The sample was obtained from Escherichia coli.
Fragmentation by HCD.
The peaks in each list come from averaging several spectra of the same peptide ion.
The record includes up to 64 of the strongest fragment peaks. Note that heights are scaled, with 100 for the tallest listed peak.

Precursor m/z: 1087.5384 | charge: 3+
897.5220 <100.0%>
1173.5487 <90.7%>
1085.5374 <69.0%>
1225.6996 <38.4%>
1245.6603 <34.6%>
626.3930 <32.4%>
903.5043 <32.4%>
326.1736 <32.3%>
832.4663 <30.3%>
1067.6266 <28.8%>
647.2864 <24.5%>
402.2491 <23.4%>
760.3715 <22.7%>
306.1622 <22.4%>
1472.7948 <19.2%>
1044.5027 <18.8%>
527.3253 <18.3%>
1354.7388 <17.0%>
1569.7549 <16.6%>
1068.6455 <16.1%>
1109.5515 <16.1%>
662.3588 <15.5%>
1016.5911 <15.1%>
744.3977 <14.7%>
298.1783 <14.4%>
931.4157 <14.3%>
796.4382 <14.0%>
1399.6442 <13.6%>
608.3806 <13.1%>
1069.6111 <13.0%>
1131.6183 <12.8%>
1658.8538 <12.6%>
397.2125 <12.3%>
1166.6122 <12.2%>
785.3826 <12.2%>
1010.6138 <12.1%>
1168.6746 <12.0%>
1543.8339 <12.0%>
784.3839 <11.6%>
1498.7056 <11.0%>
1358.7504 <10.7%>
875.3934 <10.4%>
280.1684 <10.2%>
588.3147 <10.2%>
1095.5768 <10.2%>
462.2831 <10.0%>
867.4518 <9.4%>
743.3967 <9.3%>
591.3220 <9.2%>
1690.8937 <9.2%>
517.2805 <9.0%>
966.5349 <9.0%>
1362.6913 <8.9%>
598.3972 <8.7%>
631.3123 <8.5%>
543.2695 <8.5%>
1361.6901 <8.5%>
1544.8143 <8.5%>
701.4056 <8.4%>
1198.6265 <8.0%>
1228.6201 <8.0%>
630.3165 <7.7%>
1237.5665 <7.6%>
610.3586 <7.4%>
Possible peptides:
1. HLAEFWM(ox)LEPEVAF(deam)ANLNDIAGLAEAMLK (98%)
Modified residues: oxidation on M7 and deamidation on F14; Chemical formula: C149H226N34O44S2; Calculated monoisotopic mass: 3259.5934 Da; Bonds covered: 18 of 28; Taxon: Escherichia coli; Stretches of unproven order: H1-W6, P10-E11, G22-L23, A26-K29
Identified fragments:
326.1736: int PEV
397.2125: int PEVA
462.2831: y4
591.3220: y5
662.3588: y6
784.3839: b6
785.3826: b13(2+)
832.4663: y8
903.5043: y9
931.4157: b7
1016.5911: y10
1044.5027: b8
1109.5515: b9-64
1131.6183: y11
1173.5487: b9
1228.6201: y12-17
1245.6603: y12
1358.7504: y13
1399.6442: b11
1472.7948: y14
1498.7056: b12
1543.8339: y15
1544.8143: y15+i
1569.7549: b13